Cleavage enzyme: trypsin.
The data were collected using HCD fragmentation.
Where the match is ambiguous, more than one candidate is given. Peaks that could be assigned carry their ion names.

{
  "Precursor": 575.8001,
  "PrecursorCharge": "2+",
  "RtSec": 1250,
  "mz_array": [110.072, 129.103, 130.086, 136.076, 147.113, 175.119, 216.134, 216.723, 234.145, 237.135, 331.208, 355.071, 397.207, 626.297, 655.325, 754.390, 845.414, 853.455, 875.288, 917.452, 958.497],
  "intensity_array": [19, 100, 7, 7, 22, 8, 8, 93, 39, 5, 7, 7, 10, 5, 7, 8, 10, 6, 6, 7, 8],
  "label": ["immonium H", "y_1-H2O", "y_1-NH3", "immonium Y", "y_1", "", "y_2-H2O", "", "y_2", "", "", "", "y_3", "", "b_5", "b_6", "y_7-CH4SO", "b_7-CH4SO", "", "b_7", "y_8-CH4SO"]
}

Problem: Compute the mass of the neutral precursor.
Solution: 1149.586 Da, calculated as (m/z − 1.00728) × 2.

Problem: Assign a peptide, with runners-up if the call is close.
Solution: KLEM(+15.99)HVYSK (firm, 99%)

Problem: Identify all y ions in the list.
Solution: y1, y2 and y3.

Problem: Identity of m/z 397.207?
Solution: The peak at m/z 397.207 is the ion y_3, which here means the last 3 residues (YSK), charge 1+.

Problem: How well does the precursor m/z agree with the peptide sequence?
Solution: m/z calculated: 575.7999. Resulting error: +0.4 ppm.

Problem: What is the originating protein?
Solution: Cleavage and polyadenylation specificity factor subunit 3 (CPSF3, Q9UKF6, Homo sapiens), residues 604 to 612.